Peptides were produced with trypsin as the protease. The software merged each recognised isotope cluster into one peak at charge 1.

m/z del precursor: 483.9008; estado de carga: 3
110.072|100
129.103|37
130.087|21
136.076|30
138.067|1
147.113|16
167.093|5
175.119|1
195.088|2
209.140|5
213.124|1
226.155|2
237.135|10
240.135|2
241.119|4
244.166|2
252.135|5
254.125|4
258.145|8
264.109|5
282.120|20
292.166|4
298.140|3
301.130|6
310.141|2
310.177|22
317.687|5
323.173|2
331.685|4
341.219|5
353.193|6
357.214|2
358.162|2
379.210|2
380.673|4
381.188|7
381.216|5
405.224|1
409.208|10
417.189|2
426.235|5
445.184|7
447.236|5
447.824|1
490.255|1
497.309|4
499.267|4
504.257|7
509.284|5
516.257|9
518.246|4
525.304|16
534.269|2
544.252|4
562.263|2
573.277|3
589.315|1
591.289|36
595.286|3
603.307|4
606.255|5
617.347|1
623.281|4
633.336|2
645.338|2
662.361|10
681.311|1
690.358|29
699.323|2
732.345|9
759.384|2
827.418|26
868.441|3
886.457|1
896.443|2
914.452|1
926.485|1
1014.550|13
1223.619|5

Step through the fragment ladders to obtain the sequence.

With a charge of 3+, the precursor at m/z 483.9008 amounts to 1448.681 Da as a neutral molecule.

The y ions, taken from the C-terminus, build up from water plus a proton (19.018):
y1 147.113: +128.095 = K
y2 310.177: +163.064 = Y
y3 447.236: +137.059 = H
y4 504.257: +57.021 = G
y5 591.289: +87.032 = S
y6 690.358: +99.069 = V
y7 827.418: +137.060 = H
y8 926.485: +99.067 = V
MH+ exceeds the last y ion by 523.20, corresponding to residues left unassigned

b-ion ladder, read starting at the N-terminus, from a single proton (1.007):
b2 258.145: +257.138 = a gap, perhaps E + K, or R + T
b? 623.281: +365.136 = residues left unassigned

Given the precursor mass, the b ion at 258.145 and the y ion at 926.485 break bonds that are 266.07 apart: residues left unassigned

Putting the steps together: [gap 257.138][gap 266.07]VHVSGHYK. This is not a full sequence.

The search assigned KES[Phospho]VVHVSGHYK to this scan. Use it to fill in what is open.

The gap of 257.138 is KE, calculated 257.138.
The gap of 266.07 is S[Phospho]V, calculated 266.067.
Total: 1448.681 Da calculated, 1448.681 Da from the precursor.

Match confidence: secure
Matched peaks:
immonium H	110.072
y1-H2O	129.103
y1-NH3	130.087
immonium Y	136.076
y1	147.113
int(GH-CO)	167.093
int(GH)	195.088
int(VH-CO)	209.140
int(VH)	237.135
b2-H2O	240.135
b2-NH3	241.119
b2	258.145
int(SGH-H2O)	264.109
int(SGH)	282.120
y2-H2O	292.166
int(HY)	301.130
y2	310.177
b6-H3PO4(2+)	331.685
b6(2+)	380.673
int(HVSG)	381.188
b7-H3PO4(2+)	381.216
b4-H3PO4	426.235
int(SGHY)	445.184
y3	447.236
y4	504.257
b5-H3PO4	525.304
y5-H2O	573.277
y5	591.289
a5	595.286
b11-H3PO4(2+)	603.307
b5-NH3	606.255
b5	623.281
b6-H3PO4	662.361
y6	690.358
y7	827.418
y8	926.485
y11-H3PO4	1223.619